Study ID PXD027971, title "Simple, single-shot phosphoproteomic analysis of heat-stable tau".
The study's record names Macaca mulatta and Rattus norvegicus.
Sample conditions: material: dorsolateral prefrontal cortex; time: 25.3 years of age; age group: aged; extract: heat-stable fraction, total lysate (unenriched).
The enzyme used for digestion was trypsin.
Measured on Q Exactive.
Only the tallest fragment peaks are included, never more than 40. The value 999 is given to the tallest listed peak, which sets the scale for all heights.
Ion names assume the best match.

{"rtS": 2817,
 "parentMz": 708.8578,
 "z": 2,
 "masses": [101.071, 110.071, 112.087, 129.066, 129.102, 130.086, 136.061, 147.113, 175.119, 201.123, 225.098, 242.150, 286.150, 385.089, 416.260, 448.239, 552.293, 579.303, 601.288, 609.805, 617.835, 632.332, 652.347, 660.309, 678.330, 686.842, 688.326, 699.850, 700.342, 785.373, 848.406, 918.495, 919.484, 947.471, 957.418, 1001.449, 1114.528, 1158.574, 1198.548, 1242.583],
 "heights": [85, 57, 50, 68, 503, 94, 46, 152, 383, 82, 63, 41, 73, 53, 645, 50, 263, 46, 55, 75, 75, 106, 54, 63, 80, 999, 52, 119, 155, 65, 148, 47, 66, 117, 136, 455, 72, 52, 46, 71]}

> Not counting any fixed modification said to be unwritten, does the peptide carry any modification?
Negative.

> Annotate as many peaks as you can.
175.119 -> y1, 416.260 -> y3, 632.332 -> y5, 848.406 -> y7, 947.471 -> y8, 552.293 -> y9++, 609.805 -> y10++, 785.373 -> b7, 1001.449 -> b9, 1114.528 -> b10, 1242.583 -> b11, 286.150 -> y2-NH3, 601.288 -> y10-NH3++, 699.850 -> prec-H2O++, 700.342 -> prec-NH3++, 242.150 -> int(IQ), 101.071 -> immonium Q, 112.087 -> immonium R-NH3

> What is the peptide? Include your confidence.
1) TPDRVSETDIQR: 0.99

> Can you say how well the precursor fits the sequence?
Calculated m/z 708.8575 implies an error of +0.4 ppm.